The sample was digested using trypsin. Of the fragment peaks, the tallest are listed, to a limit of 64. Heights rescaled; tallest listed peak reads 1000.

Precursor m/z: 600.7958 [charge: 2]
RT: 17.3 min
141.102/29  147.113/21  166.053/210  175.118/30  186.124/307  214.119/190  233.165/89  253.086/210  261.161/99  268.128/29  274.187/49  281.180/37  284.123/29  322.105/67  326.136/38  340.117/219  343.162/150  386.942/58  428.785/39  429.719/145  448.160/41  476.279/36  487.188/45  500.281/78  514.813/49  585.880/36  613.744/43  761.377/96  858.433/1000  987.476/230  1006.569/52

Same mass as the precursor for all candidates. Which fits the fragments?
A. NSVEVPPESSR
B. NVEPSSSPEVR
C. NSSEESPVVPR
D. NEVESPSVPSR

B fits best. Matched b and y fragment ions: 1 for A, 9 for B, 1 for C and 4 for D.

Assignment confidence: high, 99%
Marked peaks: y8 (858.43), a2 (186.12), y9 (987.48), b2 (214.12), b3 (343.16), y8^2 (429.72), y7 (761.38), y4 (500.28), y2 (274.19), b3-NH3 (326.14), y1 (175.12)